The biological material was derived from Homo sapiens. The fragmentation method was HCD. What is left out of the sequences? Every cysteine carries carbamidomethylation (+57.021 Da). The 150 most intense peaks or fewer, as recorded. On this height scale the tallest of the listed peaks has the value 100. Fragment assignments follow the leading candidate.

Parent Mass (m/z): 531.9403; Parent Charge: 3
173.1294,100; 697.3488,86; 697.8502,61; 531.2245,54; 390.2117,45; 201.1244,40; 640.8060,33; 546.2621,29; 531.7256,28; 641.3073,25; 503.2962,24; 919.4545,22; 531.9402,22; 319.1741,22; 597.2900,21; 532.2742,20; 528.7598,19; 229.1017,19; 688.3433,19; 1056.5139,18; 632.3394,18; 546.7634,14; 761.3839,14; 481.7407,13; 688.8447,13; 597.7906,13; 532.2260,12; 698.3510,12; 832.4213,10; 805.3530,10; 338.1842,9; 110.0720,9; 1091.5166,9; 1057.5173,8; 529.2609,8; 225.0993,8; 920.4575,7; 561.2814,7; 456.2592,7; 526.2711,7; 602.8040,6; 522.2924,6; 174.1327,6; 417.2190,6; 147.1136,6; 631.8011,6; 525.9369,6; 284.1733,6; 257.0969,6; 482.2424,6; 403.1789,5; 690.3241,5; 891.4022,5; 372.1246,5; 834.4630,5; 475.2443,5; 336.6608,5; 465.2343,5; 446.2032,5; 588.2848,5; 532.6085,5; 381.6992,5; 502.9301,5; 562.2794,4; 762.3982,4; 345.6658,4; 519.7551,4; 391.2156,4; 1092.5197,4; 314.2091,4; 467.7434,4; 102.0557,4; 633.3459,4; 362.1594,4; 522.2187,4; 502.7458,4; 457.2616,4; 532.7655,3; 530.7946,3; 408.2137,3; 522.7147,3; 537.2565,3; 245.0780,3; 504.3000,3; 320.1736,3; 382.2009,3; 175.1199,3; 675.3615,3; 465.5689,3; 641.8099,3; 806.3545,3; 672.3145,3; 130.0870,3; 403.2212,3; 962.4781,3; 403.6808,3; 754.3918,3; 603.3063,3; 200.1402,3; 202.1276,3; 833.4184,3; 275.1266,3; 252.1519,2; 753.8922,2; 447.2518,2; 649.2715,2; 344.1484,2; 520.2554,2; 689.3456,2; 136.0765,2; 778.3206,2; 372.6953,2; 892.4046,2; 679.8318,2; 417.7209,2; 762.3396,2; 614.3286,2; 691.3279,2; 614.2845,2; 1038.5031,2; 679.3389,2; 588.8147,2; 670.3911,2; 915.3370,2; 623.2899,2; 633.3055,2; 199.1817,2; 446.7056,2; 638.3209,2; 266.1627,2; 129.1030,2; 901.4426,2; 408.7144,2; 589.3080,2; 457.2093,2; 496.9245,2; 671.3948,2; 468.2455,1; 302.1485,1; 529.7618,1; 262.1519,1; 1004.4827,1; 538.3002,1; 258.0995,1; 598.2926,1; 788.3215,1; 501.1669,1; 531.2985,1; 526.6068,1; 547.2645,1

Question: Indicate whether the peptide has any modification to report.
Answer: Yes, record deamidation on Q9.

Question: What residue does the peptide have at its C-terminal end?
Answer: Arginine, symbol R.

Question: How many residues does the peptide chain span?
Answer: The peptide is 15 residues long.

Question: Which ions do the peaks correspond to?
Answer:
175.1199 y1 +R
262.1519 y2 +S
319.1741 y3 +G
390.2117 y4 +A
503.2962 y5 +L
252.1519 y5 2+
632.3394 y6 +E
761.3839 y7 +Q(deam)
832.4213 y8 +A
919.4545 y9 +S
1056.5139 y10 +H
528.7598 y10 2+
597.2900 y11 2+ +H
640.8060 y12 2+ +S
697.3488 y13 2+ +L
465.2343 y13 3+
753.8922 y14 2+ +L
502.9301 y14 3+
201.1244 b2 +SL
314.2091 b3 +L
538.3002 b5 +SH
675.3615 b6 +H
338.1842 b6 2+
762.3982 b7 +S
381.6992 b7 2+
417.2190 b8 2+ +A
962.4781 b9 +Q(deam)
481.7407 b9 2+
1091.5166 b10 +E
546.2621 b10 2+
602.8040 b11 2+ +L
638.3209 b12 2+ +A
302.1485 y3-NH3
614.3286 y6-H2O
901.4426 y9-H2O
1038.5031 y10-H2O
519.7551 y10-H2O 2+
588.2848 y11-H2O 2+
631.8011 y12-H2O 2+
688.3433 y13-H2O 2+
372.6953 b7-H2O 2+
408.2137 b8-H2O 2+
537.2565 b10-H2O 2+
173.1294 a2
525.9369 precursor-H2O 3+
531.9402 precursor 3+
225.0993 int. SH
275.1266 int. HH
344.1484 int. SHH-H2O
362.1594 int. SHH
475.2443 int. LSHH
102.0557 imm. E
110.0720 imm. H
174.1327 a2 13C
202.1276 b2 13C
382.2009 b7 2+ 13C
391.2156 y4 13C
408.7144 b8-H2O 2+ 13C
417.7209 b8 2+ 13C
465.5689 y13 3+ 13C
482.2424 b9 2+ 13C
504.3000 y5 13C
520.2554 y10-H2O 2+ 13C
526.2711 precursor-H2O 3+ 13C
526.6068 precursor-H2O 3+ 13C2
529.2609 y10 2+ 13C
529.7618 y10 2+ 13C2
532.2742 precursor 3+ 13C
532.6085 precursor 3+ 13C2
546.7634 b10 2+ 13C
547.2645 b10 2+ 13C2
597.7906 y11 2+ 13C
598.2926 y11 2+ 13C2
603.3063 b11 2+ 13C
633.3459 y6 13C
641.3073 y12 2+ 13C
641.8099 y12 2+ 13C2
688.8447 y13-H2O 2+ 13C
689.3456 y13-H2O 2+ 13C2
697.8502 y13 2+ 13C
698.3510 y13 2+ 13C2
754.3918 y14 2+ 13C
833.4184 y8 13C
920.4575 y9 13C
1057.5173 y10 13C
1092.5197 b10 13C

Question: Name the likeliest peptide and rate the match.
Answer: SLLSHHSAQ(deam)ELAGSR (prob. 0.99)